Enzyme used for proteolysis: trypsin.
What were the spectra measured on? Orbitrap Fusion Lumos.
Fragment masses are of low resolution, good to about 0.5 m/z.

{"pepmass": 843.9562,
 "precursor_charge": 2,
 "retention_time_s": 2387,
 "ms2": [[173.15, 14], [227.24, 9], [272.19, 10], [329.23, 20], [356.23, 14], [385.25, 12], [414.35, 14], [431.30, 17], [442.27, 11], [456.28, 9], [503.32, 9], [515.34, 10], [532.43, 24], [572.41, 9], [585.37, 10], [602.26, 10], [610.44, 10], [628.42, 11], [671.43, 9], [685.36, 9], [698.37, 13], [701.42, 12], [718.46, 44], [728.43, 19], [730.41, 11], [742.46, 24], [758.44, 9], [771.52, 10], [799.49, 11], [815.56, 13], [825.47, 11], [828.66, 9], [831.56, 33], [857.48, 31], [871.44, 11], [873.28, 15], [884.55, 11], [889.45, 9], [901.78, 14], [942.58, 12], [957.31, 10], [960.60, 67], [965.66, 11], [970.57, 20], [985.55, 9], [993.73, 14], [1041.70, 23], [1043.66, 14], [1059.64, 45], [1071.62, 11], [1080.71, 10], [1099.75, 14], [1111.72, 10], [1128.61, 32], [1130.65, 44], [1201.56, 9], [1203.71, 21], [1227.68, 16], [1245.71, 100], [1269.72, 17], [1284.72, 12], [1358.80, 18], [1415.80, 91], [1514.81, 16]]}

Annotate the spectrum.
173.15 b2, 272.19 b3, 329.23 b4, 356.23 y3-H2O, 414.35 a5, 431.30 y4, 442.27 b5, 515.34 y5-NH3, 532.43 y5, 610.44 b7-H2O, 628.42 b7, 701.42 y6-NH3, 718.46 y6, 831.56 y7, 942.58 y8-H2O, 960.60 y8, 1059.64 y9, 1130.65 y10, 1227.68 y11-H2O, 1245.71 y11, 1358.80 y12, 1415.80 y13, 1514.81 y14

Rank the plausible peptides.
TAVGIDAVEIWTGNLK, 99%

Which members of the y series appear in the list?
y4, y5, y6, y7, y8, y9, y10, y11, y12, y13 and y14.